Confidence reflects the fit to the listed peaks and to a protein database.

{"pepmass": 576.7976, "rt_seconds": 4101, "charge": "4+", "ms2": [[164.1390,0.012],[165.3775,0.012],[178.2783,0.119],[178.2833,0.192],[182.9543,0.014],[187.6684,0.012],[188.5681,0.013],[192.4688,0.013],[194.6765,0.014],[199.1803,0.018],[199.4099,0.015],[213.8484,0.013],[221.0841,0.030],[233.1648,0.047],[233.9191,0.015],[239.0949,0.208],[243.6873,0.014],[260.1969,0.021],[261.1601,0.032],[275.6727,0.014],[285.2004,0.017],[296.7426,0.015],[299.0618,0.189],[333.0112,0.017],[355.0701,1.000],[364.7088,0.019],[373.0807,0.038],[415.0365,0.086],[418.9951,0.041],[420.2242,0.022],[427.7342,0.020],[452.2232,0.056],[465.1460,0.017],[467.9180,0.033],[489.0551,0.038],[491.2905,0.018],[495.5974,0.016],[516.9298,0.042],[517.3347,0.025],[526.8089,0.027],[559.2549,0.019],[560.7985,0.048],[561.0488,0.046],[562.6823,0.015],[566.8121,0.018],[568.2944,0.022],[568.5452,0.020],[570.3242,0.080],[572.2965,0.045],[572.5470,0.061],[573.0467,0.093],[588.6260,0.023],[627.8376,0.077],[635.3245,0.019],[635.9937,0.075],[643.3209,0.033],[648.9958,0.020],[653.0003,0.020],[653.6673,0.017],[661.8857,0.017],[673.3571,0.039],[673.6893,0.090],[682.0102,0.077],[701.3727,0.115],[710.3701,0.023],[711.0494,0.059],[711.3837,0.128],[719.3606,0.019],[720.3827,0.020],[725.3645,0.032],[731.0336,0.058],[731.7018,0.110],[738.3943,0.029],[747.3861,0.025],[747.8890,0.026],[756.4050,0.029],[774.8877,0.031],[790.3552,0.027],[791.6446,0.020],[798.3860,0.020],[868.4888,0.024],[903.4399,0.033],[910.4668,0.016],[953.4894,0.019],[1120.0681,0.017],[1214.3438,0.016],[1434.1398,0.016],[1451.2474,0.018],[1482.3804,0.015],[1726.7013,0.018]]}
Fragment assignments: y2 (260.1969); y5 (517.3347); y8 (868.4888); y9^2 (491.2905); y10^2 (526.8089); y11^2 (570.3242); y12^2 (627.8376); y13^2 (701.3727); y13^3 (467.9180); y14^2 (774.8877); y14^3 (516.9298); y17^2 (910.4668); y18^3 (653.0003); y19^3 (682.0102); y20^3 (731.0336); b2 (261.1601); b6 (643.3209); b7 (756.4050); b8 (903.4399); b8^2 (452.2232); b7-H2O (738.3943); a2 (233.1648); prec-CH4SO^4 (560.7985); prec-H2O^4 (572.2965); prec-NH3^4 (572.5470); prec-CH4SO^4 iso1 (561.0488)
Ranking:
* IFSHGTLM[+15.9949]FDSAIDHVVSALK (confidence 0.99)
Formula: C104H162N26O31S
Calculated monoisotopic mass: 2303.1620 Da
Precursor mass error: -0.3 ppm
Share of listed intensity explained: 25%
Order not shown by the fragments: G5-T6, D14-V16, V17-A19, L20-K21

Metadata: The analysed material came from Bacillus subtilis subsp. subtilis str. 168. Sample details: strain: 168; material: cells, soluble proteome; treatment: in-cell crosslinking with DSSO; extract: crosslinked peptides enriched by cation exchange and size exclusion chromatography. Digestion was done with trypsin. What were the spectra measured on? Orbitrap Fusion Lumos.